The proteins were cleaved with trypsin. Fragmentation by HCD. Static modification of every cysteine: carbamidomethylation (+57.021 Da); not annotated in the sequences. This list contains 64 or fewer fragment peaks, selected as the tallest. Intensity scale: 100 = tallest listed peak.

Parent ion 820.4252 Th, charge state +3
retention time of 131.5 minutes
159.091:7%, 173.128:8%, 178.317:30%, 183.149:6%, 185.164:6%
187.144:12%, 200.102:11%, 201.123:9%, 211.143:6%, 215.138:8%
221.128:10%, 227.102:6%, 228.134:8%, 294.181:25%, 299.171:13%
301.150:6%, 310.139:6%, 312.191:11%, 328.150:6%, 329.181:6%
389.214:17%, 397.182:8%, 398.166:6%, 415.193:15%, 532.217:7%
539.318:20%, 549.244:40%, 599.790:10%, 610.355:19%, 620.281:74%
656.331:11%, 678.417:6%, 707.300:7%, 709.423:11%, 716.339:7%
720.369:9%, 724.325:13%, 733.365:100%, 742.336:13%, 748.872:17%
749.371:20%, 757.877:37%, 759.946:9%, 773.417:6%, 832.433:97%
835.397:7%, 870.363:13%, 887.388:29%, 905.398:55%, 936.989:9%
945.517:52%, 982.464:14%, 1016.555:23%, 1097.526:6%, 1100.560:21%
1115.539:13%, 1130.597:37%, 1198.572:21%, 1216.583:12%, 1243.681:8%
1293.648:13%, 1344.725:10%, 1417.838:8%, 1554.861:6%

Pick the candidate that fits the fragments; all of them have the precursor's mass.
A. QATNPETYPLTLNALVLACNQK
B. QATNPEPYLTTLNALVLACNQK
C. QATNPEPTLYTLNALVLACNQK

(A)

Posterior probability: 99%
Annotation: y3+ (389.214), y4+ (549.244), y5+ (620.281), y6+ (733.365), y7+ (832.433), y8+ (945.517), y9+ (1016.555), y10+ (1130.597), y11+ (1243.681), y12+ (1344.725), y14+ (1554.861), b2+ (200.102), b3+ (301.150), b4+ (415.193), b7+ (742.336), b8+ (905.398), b10+ (1115.539), b11+ (1216.583), y4-NH3+ (532.217), y6-NH3+ (716.339), b4-H2O+ (397.182), b4-NH3+ (398.166), b7-H2O+ (724.325), b8-H2O+ (887.388), b10-H2O+ (1097.526), b11-H2O+ (1198.572), int. PL-CO (183.149), int. LT-CO (187.144), int. PL (211.143), int. LT (215.138), int. PE (227.102), int. LN (228.134), int. PLT-H2O (294.181), int. LNA (299.171), int. PET-H2O (310.139), int. PLT (312.191), int. PET (328.150), int. TLN (329.181), int. PLTLN (539.318), int. PLTLNA (610.355)